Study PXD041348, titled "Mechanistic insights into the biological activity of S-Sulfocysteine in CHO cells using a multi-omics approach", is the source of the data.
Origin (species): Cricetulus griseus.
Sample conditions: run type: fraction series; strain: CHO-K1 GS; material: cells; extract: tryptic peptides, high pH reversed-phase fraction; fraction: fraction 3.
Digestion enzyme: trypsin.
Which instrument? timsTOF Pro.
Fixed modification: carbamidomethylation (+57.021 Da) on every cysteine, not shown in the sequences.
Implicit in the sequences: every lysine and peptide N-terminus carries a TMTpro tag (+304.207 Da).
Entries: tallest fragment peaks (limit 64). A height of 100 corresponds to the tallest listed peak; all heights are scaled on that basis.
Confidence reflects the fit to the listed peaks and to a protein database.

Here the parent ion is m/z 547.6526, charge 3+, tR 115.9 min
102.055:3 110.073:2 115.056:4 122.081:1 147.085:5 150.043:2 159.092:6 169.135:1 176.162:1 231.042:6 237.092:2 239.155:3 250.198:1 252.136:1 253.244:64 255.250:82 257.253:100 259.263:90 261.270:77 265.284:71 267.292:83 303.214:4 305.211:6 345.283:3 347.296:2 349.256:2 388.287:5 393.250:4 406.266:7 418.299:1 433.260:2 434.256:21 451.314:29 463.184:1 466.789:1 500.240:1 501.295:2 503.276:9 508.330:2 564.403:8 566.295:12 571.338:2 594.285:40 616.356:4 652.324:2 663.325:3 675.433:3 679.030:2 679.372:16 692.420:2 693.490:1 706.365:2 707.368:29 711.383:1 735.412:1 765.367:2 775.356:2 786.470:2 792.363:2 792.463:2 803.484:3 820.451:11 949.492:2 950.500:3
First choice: ECLLEQIK, 0.98
Mods: only the fixed ones | Elemental formula: C60[13C]14H127N13[15N]4O21S | Precursor mass error: -6.4 ppm | Bonds covered: 7 of 7 | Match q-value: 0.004 | Observed mass: 1639.936 Da
Interpreted peaks: imm. E = 102.055, cleaved tag = 305.211, b1 = 434.256, y1 = 451.314, y2 = 564.403, a2 = 566.295, b2 = 594.285, y3-NH3 = 675.433, a3 = 679.372, b3 = 707.368, y4-H2O = 803.484, b4 = 820.451, b5 = 949.492